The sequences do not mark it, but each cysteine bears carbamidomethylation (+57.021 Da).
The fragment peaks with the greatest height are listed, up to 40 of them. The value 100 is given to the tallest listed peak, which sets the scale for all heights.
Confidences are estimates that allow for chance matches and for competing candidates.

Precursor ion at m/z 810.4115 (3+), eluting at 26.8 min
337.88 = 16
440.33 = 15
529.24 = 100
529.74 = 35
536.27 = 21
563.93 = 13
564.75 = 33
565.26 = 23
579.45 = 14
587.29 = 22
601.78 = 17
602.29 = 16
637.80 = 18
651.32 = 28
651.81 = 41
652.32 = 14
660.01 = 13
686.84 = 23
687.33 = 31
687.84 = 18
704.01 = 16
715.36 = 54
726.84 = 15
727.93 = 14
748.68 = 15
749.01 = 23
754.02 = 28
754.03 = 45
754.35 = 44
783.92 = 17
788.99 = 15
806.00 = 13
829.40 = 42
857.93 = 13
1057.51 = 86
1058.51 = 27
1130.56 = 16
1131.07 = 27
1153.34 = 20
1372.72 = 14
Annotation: 529.74 = y8^2; 536.27 = b10^2; 564.75 = y9^2; 587.29 = b11^2; 651.81 = b12^2; 687.33 = b13^2; 715.36 = y5; 754.03 = y19^3; 783.92 = y13-18^2; 829.40 = y6; 857.93 = b16^2; 1057.51 = y8; 1058.51 = y8 M+1; 1130.56 = y19^2; 1372.72 = b13
Shortlist: {"VAPEDHPVLLTEAPMNPK(gg)SNR": "90%"}
Modified residues: a diglycine remnant of ubiquitin on K18
Chemical formula: C104H169N31O34S
Calculated monoisotopic mass: 2428.2169 Da
Mass error: -1.7 ppm
Intensity explained: 47%
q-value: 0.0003
Measured neutral mass: 2428.213 Da
Order not shown by the fragments: V1-A2, P3-L10, P14-M15, P17-R21

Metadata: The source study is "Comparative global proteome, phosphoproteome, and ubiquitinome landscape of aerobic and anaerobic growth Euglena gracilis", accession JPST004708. The sample under study is from Euglena gracilis. Conditions of this sample: strain: NIES-48; material: cells; treatment: anaerobic (sealed, dark, no shaking, 2 days); medium: nitrogen-free modified Cramer-Myers medium pH 3.5; extract: K-epsilon-GG ubiquitin remnant peptide enrichment; method: timsTOF HT, 60 min gradient, DDA. Protease used: trypsin. Expect fragment mass errors of up to 0.5 m/z.